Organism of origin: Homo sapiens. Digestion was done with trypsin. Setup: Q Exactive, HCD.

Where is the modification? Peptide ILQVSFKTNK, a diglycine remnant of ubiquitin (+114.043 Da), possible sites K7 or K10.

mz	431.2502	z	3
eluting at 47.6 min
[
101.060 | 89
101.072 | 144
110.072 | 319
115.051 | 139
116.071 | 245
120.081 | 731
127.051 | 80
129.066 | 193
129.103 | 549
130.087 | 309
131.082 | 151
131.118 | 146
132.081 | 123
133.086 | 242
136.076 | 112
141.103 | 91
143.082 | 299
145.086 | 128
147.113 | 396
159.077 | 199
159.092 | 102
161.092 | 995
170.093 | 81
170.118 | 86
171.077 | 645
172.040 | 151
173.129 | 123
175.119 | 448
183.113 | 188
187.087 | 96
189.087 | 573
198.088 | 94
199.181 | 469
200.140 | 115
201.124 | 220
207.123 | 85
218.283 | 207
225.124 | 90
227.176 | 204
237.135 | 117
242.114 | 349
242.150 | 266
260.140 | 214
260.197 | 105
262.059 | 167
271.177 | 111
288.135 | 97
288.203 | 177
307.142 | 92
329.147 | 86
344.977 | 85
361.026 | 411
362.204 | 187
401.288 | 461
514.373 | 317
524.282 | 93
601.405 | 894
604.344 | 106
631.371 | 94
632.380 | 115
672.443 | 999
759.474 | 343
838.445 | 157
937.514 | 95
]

ILQVSFK[GG]TNK, modified at K7. The evidence from y1 at 147.113 and y3 at 362.204 fits K7 and not K10.

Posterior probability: 0.99
Fragment assignments: 147.113: y1; 131.082: y2 2+; 362.204: y3; 604.344: y4; 838.445: y6; 937.514: y7; 227.176: b2; 129.103: y1-H2O; 130.087: y1-NH3; 524.282: y8-H2O 2+; 199.181: a2; 101.072: imm(Q); 120.081: imm(F)
Looks chimeric with: TSASIILR [z=2] - 175.119: y1; 189.087: b2; 288.203: y2; 401.288: y3; 514.373: y4; 601.405: y5; 672.443: y6; 759.474: y7